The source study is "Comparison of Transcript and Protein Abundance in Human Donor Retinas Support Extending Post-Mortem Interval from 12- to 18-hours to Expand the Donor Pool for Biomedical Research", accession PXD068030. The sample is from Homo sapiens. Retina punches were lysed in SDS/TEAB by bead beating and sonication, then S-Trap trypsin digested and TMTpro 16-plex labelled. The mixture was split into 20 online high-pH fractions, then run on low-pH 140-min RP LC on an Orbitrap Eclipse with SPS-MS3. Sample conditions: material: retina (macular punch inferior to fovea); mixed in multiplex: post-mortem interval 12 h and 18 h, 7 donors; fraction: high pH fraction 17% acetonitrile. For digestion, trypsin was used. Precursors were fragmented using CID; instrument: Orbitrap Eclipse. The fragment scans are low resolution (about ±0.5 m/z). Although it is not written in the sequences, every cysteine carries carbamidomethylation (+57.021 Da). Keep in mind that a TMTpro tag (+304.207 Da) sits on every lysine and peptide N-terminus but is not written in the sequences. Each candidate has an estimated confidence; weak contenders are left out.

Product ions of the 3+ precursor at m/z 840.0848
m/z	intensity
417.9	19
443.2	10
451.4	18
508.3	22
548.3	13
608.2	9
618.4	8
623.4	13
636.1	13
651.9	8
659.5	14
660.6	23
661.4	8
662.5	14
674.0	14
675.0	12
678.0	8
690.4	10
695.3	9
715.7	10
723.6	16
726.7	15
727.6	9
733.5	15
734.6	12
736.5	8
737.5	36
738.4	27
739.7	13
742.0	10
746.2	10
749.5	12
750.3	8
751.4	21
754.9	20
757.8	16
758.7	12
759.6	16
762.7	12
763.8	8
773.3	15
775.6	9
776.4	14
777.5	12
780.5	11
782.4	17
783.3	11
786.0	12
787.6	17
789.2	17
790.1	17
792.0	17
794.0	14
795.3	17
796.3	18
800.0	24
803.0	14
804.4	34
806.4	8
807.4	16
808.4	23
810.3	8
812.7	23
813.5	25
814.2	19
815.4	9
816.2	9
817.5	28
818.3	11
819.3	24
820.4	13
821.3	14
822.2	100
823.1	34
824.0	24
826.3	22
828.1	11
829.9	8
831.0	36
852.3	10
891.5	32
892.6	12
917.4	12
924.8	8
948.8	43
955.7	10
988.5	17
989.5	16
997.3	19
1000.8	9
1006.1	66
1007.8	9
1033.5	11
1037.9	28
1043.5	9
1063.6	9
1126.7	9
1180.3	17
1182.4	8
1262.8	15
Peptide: EREDEIATMECINN[Deamidated]GK, probability 98%
Modifications: deamidation on N14
Chemical formula: C91[13C]14H174N24[15N]4O38S2
Calculated mass: 2517.2336 Da
Error: -0.4 ppm
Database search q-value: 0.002
Measured neutral mass: 2517.233 Da
Residues the ladder does not order: E1-D4, E5-T8, C11-I12
What each peak is:
* 451.4 = y1
* 508.3 = y2
* 623.4 = y3
* 737.5 = y4
* 636.1 = y8(2+)
* 417.9 = b4(2+)
* 690.4 = b9(2+)
* 754.9 = b10(2+)
* 891.5 = b12(2+)
* 948.8 = b13(2+)
* 1006.1 = b14(2+)
* 806.4 = a4